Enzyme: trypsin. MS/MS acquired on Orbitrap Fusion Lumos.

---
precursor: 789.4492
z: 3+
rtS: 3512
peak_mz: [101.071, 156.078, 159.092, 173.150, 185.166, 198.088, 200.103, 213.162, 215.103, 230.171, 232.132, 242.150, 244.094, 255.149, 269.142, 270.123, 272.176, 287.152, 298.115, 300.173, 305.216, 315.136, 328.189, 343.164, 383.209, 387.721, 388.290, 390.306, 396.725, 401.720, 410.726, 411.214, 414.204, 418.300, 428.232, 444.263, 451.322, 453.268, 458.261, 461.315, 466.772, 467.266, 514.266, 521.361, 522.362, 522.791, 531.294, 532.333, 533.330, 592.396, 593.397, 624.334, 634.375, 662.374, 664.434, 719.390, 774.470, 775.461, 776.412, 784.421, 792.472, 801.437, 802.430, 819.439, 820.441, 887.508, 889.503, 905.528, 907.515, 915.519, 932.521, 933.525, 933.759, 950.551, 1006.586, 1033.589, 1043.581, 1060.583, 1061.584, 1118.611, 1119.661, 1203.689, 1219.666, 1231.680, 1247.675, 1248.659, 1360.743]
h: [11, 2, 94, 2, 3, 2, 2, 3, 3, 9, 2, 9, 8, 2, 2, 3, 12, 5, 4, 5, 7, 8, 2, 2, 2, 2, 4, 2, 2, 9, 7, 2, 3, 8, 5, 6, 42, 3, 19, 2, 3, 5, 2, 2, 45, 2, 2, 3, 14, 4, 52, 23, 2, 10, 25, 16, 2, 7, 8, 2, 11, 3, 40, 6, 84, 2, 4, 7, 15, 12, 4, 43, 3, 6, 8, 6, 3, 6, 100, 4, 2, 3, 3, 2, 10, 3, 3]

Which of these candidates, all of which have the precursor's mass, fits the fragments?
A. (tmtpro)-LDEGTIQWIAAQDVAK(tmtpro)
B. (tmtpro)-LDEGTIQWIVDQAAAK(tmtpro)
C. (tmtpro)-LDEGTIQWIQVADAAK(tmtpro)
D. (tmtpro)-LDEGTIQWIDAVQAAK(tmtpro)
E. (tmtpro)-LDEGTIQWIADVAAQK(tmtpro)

B, i.e. (tmtpro)-LDEGTIQWIVDQAAAK(tmtpro).

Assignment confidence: 99%
Interpreted peaks:
b7: 1061.584
imm(W): 159.092
b5: 820.441
y3: 593.397
y2: 522.362
b6: 933.525
y1: 451.322
b5-H2O: 802.430
y4: 664.434
b4: 719.390
y6: 907.515
b2: 533.330
b6-H2O: 915.519
int(WI-CO): 272.176
imm(Q): 101.071
b3: 662.374
b8: 1247.675
int(IQ): 242.150
b1: 418.300
y7: 1006.586
int(DQ): 244.094
y5-NH3: 775.461
tag ion: 305.216
a6: 905.528
a7: 1033.589
int(WI): 300.173
int(IQW): 428.232
y6-H2O: 889.503
a8: 1219.666
int(IV-CO): 185.166
b9: 1360.743
int(VD): 215.103
b7-H2O: 1043.581
int(IV): 213.162
int(QA): 200.103
int(VDQ): 343.164
a1: 390.306
y8: 1119.661
a3: 634.375
int(IVD): 328.189
int(WIVD): 514.266